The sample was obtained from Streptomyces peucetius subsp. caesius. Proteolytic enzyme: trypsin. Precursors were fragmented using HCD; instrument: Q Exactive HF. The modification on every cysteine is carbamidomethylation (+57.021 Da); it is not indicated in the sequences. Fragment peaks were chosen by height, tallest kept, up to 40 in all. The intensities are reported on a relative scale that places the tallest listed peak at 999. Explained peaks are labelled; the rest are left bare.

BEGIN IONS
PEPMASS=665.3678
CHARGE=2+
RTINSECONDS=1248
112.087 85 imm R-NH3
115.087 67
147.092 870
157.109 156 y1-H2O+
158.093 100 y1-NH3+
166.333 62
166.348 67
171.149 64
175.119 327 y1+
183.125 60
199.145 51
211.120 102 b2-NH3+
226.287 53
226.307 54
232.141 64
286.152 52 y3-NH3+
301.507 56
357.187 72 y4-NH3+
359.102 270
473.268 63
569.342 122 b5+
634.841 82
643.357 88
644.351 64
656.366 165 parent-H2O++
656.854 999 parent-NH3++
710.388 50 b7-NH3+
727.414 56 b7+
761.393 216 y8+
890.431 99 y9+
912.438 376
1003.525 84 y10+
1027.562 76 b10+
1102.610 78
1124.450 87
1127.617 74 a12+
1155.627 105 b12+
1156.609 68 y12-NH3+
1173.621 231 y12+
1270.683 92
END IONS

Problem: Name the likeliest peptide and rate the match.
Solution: RAVIEASTQAGAR - 99%

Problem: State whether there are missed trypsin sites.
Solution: The enzyme failed to cut after R1, giving a count of 1.

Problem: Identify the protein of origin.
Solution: Cell shape-determining protein MreB (mreB, A0ABY6IHJ0), residues 114 to 126.

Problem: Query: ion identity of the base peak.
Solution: m/z 656.854 is assigned as parent-NH3++, that is, the whole peptide after loss of ammonia.